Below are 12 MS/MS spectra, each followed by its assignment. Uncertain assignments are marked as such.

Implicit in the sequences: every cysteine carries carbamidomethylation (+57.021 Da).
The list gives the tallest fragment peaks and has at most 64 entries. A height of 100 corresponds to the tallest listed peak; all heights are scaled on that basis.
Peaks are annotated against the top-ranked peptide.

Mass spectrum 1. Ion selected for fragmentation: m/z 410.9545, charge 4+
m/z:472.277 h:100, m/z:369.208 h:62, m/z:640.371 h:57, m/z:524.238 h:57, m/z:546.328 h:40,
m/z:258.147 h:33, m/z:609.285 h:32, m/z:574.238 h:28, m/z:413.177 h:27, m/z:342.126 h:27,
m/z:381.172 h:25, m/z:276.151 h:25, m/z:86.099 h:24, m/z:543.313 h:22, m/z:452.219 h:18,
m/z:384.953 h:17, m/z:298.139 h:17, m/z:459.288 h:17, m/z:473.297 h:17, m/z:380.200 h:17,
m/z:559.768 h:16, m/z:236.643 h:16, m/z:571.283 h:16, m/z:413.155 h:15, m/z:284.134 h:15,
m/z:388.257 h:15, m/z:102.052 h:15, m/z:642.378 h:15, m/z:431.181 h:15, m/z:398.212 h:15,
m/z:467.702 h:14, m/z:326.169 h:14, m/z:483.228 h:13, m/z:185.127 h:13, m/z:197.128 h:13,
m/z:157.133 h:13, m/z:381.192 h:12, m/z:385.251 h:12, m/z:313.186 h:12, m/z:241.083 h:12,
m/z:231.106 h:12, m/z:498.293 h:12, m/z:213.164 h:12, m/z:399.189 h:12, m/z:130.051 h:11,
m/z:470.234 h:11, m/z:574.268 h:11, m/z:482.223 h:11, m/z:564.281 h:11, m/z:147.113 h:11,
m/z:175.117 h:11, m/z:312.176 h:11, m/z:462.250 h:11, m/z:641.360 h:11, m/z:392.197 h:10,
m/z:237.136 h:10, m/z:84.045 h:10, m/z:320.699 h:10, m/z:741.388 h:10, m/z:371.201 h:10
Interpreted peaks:
147.113,y(1)
276.151,y(2)
472.277,y(4)
236.643,y(4)++
543.313,y(5)
640.371,y(6)
130.051,b(1)
431.181,b(4)
258.147,y(2)-H2O
312.176,y(6)-NH3++
398.212,y(8)-NH3++
241.083,b(2)-H2O
342.126,b(3)-H2O
298.139,int. PAE
399.189,int. ETAP
84.045,E-H2O immonium
First choice: (+42.01)-SETAPAETATPAPVEK [0.90]
PTMs: acetylation on the N-terminus | Molecular formula: C70H113N17O28 | Source protein: Histone H1.5 (H1-5, P16401)

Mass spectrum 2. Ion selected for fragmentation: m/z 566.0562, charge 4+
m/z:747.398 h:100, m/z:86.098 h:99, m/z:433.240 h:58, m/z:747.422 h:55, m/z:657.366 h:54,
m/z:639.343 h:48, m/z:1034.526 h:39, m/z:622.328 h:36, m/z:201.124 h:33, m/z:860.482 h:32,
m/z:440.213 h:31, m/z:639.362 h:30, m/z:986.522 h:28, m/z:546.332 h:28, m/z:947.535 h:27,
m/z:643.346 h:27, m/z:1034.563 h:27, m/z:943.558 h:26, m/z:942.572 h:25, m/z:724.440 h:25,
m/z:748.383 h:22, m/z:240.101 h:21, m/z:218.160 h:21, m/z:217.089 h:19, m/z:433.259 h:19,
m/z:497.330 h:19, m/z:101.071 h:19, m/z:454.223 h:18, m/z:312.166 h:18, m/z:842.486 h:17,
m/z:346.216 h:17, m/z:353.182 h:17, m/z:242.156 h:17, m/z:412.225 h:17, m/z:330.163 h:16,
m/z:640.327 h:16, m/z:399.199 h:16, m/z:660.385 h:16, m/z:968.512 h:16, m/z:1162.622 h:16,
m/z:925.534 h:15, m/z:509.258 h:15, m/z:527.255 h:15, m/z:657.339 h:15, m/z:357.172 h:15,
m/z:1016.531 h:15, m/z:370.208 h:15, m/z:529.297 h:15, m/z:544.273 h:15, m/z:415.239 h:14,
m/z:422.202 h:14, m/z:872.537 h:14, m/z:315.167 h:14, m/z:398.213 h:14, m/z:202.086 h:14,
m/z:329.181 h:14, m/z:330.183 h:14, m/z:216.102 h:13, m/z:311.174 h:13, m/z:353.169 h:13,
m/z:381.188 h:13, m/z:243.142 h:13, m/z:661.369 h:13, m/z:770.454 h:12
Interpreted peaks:
346.216,y(3)
433.240,y(4)
546.332,y(5)
660.385,y(6)
747.398,y(7)
860.482,y(8)
947.535,y(9)
1034.563,y(10)
1162.622,y(11)
370.208,b(3)
544.273,b(5)
657.366,b(6)
770.454,b(7)
986.522,b(9)
201.124,y(2)-NH3
329.181,y(3)-NH3
415.239,y(4)-H2O
529.297,y(5)-NH3
643.346,y(6)-NH3
842.486,y(8)-H2O
1016.531,y(10)-H2O
509.258,y(10)-NH3++
240.101,b(2)-NH3
353.182,b(3)-NH3
440.213,b(4)-NH3
527.255,b(5)-NH3
639.343,b(6)-H2O
640.327,b(6)-NH3
968.512,b(9)-H2O
101.071,a(1)
315.167,int. ISN
86.098,L/I immonium
First choice: QQLSSLITDLQSSISNLSQAK [0.99]
PTMs: none | Molecular formula: C95H165N27O36 | Source protein: Nuclear mitotic apparatus protein 1 (NUMA1, Q14980)

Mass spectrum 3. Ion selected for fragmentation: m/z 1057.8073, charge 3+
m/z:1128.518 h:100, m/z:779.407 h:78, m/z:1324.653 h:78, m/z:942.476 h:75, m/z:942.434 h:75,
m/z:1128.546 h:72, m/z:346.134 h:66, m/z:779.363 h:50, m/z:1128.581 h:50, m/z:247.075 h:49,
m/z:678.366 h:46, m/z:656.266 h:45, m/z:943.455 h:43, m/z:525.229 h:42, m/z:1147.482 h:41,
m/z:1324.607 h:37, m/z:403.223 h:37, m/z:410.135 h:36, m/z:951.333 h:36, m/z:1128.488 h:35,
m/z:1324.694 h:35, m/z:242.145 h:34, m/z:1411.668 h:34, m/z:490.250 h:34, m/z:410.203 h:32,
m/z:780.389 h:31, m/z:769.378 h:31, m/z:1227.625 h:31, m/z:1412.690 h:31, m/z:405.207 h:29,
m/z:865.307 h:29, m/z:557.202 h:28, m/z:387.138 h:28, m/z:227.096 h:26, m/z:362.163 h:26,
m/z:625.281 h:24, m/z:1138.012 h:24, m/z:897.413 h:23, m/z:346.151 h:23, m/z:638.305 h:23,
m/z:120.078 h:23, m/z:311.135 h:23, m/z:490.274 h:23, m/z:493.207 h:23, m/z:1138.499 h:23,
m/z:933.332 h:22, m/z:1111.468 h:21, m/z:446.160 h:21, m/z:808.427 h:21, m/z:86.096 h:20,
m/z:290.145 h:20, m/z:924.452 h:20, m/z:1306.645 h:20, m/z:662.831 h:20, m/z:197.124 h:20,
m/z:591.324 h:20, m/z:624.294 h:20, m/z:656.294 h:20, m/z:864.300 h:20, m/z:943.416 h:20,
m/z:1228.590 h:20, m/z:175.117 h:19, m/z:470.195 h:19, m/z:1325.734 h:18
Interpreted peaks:
175.117,y(1)
290.145,y(2)
403.223,y(3)
942.434,y(8)
1128.546,y(9)
1227.625,y(10)
1324.653,y(11)
662.831,y(11)++
1411.668,y(12)
1138.012,y(20)++
247.075,b(2)
493.207,b(4)
656.266,b(5)
897.413,b(7)
924.452,y(8)-H2O
1306.645,y(11)-H2O
410.203,int. VFY
525.229,int. DVFY
86.096,L/I immonium
120.078,F immonium
First choice: MDVFYLQPECSSSTDSPVWYTSTSLDR [0.90]
PTMs: only the fixed ones | Molecular formula: C138H203N33O49S2 | Source protein: Zinc finger MYM-type protein 2 (ZMYM2, Q9UBW7)

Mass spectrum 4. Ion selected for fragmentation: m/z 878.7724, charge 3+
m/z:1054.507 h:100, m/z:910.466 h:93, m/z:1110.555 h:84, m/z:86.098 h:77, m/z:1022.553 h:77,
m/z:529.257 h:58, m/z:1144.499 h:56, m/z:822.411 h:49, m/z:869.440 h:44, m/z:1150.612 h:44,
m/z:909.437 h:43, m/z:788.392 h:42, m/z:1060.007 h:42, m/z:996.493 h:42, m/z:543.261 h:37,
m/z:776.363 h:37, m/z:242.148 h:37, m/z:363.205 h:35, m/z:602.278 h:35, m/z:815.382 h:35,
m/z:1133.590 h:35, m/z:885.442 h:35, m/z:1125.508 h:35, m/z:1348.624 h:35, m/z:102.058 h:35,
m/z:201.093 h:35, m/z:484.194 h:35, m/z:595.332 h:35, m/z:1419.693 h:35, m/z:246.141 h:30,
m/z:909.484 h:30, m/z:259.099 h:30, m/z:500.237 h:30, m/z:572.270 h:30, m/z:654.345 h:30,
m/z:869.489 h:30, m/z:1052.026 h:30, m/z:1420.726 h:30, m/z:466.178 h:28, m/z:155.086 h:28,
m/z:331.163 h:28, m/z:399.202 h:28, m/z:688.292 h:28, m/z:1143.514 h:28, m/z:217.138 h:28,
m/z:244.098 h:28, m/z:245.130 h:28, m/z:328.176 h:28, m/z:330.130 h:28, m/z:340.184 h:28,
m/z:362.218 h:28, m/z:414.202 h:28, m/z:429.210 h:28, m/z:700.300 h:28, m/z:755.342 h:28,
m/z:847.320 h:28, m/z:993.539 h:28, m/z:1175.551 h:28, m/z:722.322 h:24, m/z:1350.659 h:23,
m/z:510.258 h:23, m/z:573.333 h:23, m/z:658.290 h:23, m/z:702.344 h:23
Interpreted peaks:
909.484,y(9)
1022.553,y(10)
1150.612,y(11)
529.257,b(6)
885.442,b(9)
1143.514,b(11)
1133.590,y(11)-NH3
1125.508,b(11)-H2O
86.098,L/I immonium
First choice: SSGPTVDQLEEVELQIGDAAFSLTK [0.90]
PTMs: none | Molecular formula: C114H184N28O43 | Source protein: Renal cancer differentiation gene 1 protein (C4orf46, Q504U0)

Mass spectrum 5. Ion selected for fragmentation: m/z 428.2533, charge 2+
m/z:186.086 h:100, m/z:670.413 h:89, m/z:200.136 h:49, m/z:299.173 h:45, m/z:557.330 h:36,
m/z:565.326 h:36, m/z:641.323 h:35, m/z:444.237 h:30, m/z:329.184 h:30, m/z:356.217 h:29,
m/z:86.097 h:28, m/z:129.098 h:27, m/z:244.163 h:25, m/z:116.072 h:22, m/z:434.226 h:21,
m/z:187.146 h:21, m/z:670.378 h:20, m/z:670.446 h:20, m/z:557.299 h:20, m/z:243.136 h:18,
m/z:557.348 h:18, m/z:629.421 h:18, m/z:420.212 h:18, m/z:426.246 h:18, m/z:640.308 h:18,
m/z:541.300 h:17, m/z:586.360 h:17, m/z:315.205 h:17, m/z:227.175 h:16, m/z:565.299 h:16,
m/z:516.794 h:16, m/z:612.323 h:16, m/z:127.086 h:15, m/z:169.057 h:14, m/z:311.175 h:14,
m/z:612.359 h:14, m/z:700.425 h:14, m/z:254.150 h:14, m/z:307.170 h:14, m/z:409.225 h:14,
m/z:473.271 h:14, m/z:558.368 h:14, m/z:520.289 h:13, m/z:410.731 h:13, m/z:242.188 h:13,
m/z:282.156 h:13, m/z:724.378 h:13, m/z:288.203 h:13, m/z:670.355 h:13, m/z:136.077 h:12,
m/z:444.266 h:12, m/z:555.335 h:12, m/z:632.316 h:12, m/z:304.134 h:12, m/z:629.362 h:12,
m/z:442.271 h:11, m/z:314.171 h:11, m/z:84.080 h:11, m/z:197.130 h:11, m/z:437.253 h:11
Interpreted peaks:
116.072,y(1)
244.163,y(2)
315.205,y(3)
444.237,y(4)
557.330,y(5)
670.413,y(6)
186.086,b(2)
299.173,b(3)
541.300,b(5)
314.171,int. LEA
329.184,int. EAK
356.217,int. LLE
84.080,K-NH3 immonium
86.097,L/I immonium
First choice: GQLLEAKP [0.90]
PTMs: none | Molecular formula: C38H66N10O12 | Source protein: Alpha-ketoglutarate-dependent dioxygenase FTO (FTO, Q9C0B1)

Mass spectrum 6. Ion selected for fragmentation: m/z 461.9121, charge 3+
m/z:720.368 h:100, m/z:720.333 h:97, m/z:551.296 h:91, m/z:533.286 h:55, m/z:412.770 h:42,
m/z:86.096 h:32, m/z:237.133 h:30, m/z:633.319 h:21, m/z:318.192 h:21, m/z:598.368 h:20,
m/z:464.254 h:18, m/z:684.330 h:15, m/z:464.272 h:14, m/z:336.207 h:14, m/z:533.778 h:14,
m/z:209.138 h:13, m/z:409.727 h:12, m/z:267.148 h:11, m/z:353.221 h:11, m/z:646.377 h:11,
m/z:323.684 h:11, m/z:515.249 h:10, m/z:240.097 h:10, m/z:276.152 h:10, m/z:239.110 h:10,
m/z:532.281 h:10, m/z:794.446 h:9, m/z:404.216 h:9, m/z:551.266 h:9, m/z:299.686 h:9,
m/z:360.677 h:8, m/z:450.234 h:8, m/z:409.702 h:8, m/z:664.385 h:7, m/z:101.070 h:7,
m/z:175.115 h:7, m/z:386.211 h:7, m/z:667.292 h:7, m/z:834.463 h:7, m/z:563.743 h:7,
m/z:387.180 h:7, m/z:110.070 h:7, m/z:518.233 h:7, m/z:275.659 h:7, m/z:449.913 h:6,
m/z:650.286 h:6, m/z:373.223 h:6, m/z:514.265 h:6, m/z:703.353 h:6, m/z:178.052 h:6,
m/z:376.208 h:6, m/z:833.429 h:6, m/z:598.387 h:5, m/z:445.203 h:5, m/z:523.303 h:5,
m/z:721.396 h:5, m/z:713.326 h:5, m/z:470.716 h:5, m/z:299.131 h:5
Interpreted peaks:
276.152,y(2)
404.216,y(3)
532.281,y(4)
633.319,y(5)
360.677,y(6)++
833.429,y(7)
237.133,b(2)
336.207,b(3)
464.254,b(4)
551.296,b(5)
664.385,b(6)
376.208,b(7)++
387.180,y(3)-NH3
514.265,y(4)-H2O
515.249,y(4)-NH3
318.192,b(3)-H2O
533.286,b(5)-H2O
267.148,b(5)-H2O++
646.377,b(6)-H2O
323.684,b(6)-H2O++
834.463,b(8)-H2O
209.138,a(2)
445.203,int. STQQ
86.096,L/I immonium
101.070,Q immonium
110.070,H immonium
First choice: HVVQSISTQQEK [0.99]
PTMs: none | Molecular formula: C58H98N18O21 | Source protein: ATP synthase peripheral stalk subunit b, mitochondrial (ATP5PB, P24539)

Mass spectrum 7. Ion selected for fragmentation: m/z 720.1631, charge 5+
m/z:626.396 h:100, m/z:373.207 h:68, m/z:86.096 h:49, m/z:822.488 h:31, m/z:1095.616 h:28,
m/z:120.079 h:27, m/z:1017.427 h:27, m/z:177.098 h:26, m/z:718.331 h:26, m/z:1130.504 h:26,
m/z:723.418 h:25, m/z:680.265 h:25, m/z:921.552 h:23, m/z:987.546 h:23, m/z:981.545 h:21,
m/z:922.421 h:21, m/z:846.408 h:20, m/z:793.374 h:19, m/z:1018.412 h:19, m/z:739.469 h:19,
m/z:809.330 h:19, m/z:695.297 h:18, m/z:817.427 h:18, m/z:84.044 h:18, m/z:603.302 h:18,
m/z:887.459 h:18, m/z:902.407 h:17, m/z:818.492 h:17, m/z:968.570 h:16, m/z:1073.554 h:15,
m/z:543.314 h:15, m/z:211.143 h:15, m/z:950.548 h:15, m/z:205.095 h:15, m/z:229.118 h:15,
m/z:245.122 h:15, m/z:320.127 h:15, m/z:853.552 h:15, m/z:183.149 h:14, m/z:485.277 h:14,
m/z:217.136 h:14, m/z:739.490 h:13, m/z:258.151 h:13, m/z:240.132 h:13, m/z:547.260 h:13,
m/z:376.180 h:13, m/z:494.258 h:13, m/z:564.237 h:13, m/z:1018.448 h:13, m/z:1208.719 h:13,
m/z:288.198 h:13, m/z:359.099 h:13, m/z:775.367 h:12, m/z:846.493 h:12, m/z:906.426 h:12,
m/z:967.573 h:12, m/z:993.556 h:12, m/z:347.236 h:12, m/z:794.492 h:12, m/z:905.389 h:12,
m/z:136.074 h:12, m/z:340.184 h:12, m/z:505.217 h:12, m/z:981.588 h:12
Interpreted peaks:
373.207,y(3)
543.314,y(5)
902.407,y(8)
1017.427,y(9)
1130.504,y(10)
680.265,b(6)
906.426,b(8)
359.099,b(3)-H2O
340.184,int. EPL
84.044,E-H2O immonium
86.096,L/I immonium
120.079,F immonium
First choice: CSEGVFLLTTTPRPVIVEPLEQLDDEDGLPEK [0.60]

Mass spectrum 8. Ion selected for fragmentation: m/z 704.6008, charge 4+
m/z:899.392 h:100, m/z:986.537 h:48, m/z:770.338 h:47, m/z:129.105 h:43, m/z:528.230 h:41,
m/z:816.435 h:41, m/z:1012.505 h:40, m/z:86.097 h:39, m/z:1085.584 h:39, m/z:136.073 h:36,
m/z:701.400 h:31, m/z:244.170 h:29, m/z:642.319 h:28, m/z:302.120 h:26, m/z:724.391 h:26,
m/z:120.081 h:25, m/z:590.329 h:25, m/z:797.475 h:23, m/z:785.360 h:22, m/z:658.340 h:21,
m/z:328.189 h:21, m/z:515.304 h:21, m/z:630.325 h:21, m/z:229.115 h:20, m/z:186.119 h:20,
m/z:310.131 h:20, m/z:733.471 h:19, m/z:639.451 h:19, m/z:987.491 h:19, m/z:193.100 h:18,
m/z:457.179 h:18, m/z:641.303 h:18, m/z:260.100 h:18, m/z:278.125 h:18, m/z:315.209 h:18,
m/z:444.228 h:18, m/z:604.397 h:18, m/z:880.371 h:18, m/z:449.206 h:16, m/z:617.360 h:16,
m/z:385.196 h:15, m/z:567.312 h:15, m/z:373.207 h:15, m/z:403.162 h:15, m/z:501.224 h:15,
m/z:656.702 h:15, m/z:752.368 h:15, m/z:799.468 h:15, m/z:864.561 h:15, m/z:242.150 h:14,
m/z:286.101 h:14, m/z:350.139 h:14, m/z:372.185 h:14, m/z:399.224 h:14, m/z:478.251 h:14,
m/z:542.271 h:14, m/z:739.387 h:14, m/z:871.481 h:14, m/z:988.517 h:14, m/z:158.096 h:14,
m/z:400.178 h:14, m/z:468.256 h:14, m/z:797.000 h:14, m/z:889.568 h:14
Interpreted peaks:
244.170,y(2)
315.209,y(3)
701.400,y(6)
816.435,y(7)
986.537,y(9)
1085.584,y(10)
457.179,b(4)
528.230,b(5)
641.303,b(6)
770.338,b(7)
899.392,b(8)
328.189,int. EVV
403.162,int. DWT
449.206,int. GYEV
86.097,L/I immonium
120.081,F immonium
136.073,Y immonium
First choice: DGHFALEELAQAGYEVVGLDWTVAPK [0.90]
PTMs: none | Molecular formula: C129H191N31O40 | Source protein: Uroporphyrinogen decarboxylase (UROD, P06132)

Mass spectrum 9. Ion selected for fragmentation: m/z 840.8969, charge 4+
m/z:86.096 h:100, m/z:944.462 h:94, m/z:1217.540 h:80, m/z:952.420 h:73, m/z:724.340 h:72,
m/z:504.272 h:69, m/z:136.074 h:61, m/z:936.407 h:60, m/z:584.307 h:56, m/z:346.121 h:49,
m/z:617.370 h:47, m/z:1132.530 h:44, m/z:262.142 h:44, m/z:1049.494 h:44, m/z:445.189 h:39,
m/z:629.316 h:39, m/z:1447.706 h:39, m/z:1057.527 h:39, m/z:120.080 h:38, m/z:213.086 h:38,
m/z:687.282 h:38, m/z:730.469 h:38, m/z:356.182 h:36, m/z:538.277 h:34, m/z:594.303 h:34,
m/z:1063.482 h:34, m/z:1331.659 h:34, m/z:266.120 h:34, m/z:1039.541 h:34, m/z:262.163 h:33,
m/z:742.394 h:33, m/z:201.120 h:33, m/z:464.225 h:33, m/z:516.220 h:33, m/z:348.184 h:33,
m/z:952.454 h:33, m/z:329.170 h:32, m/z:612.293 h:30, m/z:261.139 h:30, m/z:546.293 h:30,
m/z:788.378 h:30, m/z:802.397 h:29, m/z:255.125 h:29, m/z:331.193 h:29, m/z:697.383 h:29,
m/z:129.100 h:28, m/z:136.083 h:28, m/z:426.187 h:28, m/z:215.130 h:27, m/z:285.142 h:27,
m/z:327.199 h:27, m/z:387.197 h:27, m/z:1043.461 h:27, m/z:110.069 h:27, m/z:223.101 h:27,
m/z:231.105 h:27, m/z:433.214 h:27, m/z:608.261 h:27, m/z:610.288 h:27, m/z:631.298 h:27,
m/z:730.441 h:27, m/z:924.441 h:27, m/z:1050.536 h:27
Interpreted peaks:
952.420,y(8)
1217.540,y(10)
924.441,y(15)++
724.340,b(7)
936.407,b(9)
1049.494,b(10)
1063.482,y(9)-NH3
433.214,b(4)-H2O
1132.530,b(11)-H2O
86.096,L/I immonium
110.069,H immonium
136.074,Y immonium
First choice: ELAHTGDPDLTLSYLSMWLHQPYVESDSR [0.60]

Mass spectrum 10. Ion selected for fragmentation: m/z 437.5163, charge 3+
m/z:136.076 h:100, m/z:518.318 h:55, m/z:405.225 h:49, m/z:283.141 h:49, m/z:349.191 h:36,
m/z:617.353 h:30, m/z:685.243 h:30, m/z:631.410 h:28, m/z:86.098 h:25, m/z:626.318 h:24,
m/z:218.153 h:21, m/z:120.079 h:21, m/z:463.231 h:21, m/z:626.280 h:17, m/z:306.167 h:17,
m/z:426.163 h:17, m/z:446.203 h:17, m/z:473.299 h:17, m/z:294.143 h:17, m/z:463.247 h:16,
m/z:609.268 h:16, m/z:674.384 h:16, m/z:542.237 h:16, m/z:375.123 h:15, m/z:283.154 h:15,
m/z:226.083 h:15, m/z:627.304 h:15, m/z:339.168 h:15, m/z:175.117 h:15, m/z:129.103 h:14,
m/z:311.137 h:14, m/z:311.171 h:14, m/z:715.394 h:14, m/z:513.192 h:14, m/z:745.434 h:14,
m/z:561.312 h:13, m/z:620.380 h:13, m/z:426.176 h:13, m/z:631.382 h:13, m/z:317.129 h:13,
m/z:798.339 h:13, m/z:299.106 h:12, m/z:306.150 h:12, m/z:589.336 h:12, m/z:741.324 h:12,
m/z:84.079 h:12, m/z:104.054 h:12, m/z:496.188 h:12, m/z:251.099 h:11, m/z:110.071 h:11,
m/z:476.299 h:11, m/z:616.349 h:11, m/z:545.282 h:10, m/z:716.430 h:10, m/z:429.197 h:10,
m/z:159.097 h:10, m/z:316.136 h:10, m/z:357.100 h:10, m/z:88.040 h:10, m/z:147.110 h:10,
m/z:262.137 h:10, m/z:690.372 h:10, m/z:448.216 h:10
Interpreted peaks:
147.110,y(1)
218.153,y(2)
349.191,y(3)
463.231,y(4)
741.324,y(6)
798.339,y(7)
311.137,b(2)
426.163,b(3)
513.192,b(4)
685.243,b(6)
129.103,y(1)-H2O
446.203,y(4)-NH3
609.268,y(5)-NH3
283.141,a(2)
317.129,int. NMA
84.079,K-NH3 immonium
88.040,D immonium
104.054,M immonium
120.079,F immonium
136.076,Y immonium
First choice: YFDSGDYNMAK [0.99]
PTMs: none | Molecular formula: C58H79N13O20S

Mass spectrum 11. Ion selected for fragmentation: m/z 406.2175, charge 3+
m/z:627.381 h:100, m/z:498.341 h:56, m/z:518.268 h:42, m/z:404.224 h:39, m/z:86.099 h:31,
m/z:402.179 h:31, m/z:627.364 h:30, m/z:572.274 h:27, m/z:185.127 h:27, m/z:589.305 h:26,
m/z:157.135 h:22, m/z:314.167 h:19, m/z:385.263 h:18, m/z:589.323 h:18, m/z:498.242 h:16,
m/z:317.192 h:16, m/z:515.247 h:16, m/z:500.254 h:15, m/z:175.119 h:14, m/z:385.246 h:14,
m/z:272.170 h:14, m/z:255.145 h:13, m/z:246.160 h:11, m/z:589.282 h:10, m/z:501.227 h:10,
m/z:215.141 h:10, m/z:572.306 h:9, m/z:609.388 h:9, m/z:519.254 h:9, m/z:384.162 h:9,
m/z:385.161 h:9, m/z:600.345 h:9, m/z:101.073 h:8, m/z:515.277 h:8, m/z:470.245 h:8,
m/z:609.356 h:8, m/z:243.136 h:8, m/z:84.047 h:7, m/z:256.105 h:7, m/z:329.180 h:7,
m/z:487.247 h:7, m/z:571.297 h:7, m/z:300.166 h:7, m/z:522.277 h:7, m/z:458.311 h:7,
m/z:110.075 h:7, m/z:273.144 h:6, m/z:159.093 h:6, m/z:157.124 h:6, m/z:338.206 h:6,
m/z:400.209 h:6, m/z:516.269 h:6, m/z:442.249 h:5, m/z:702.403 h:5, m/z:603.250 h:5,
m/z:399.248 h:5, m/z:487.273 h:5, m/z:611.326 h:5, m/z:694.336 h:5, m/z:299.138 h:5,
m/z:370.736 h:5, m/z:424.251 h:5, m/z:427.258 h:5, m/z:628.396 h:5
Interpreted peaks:
175.119,y(1)
246.160,y(2)
317.192,y(3)
404.224,y(4)
518.268,y(5)
589.305,y(6)
702.403,y(7)
402.179,b(3)
300.166,y(3)-NH3
500.254,y(5)-H2O
571.297,y(6)-H2O
572.274,y(6)-NH3
256.105,b(2)-H2O
384.162,b(3)-H2O
498.242,b(4)-NH3
611.326,b(5)-NH3
400.209,parent-H2O+++
329.180,int. SQL
86.099,L/I immonium
159.093,W immonium
First choice: WSQLLANSAAR [0.99]
PTMs: none | Molecular formula: C53H85N17O16 | Source protein: Spectrin alpha chain, non-erythrocytic 1 (SPTAN1, Q13813)

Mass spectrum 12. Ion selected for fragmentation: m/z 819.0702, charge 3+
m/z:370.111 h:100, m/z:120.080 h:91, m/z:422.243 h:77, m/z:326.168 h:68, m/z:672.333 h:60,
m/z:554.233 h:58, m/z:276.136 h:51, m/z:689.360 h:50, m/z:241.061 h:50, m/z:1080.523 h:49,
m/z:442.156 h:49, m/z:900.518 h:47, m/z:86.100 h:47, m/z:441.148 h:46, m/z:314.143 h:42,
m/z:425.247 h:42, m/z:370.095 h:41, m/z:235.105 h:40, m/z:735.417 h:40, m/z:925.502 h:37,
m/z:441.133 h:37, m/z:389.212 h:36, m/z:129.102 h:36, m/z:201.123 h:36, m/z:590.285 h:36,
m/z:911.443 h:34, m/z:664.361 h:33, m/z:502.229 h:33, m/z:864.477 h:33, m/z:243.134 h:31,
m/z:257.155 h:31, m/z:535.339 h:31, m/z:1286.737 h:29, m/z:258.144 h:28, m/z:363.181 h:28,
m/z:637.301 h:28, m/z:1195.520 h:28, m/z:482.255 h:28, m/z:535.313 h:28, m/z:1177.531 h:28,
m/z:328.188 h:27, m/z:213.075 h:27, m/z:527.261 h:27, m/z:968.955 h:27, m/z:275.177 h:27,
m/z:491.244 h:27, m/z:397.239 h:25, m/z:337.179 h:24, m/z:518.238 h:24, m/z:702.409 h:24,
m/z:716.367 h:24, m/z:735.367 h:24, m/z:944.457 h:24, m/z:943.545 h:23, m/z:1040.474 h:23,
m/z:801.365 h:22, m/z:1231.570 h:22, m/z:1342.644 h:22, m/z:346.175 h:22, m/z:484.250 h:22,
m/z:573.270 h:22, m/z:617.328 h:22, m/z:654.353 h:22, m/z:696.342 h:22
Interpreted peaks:
275.177,y(2)
422.243,y(3)
535.313,y(4)
664.361,y(5)
735.417,y(6)
1080.523,y(9)
590.285,b(6)
689.360,b(7)
129.102,y(1)-H2O
258.144,y(2)-NH3
1177.531,y(10)-H2O
573.270,b(6)-NH3
672.333,b(7)-NH3
326.168,int. PVE
328.188,int. VEV
120.080,F immonium
First choice: AVTNFGVPVEVFDSEEAEIFQK [0.90]
PTMs: none | Molecular formula: C112H167N25O37 | Source protein: Bromodomain-containing protein 7 (BRD7, Q9NPI1)

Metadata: Sample origin: Homo sapiens. The proteins were cleaved with trypsin. For these measurements the instrument was TripleTOF 5600.